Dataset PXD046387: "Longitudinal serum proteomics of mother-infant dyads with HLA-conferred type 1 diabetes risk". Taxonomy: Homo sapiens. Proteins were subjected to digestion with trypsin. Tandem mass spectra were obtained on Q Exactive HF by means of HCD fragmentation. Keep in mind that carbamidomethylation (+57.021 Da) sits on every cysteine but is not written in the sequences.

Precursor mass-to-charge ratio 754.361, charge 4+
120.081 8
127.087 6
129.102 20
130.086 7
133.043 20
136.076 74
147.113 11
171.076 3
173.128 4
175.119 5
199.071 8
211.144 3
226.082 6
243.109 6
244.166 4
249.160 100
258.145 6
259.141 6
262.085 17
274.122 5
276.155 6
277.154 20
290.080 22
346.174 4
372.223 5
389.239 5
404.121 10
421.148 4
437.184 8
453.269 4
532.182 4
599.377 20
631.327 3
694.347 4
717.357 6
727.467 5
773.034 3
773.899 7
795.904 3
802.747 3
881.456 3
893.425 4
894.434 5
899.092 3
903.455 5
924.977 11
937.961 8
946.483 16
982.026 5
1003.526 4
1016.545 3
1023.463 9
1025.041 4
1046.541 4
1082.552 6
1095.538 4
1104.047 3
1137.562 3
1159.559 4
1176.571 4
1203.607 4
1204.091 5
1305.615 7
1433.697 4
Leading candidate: unassigned
Neutral mass: 3013.415 Da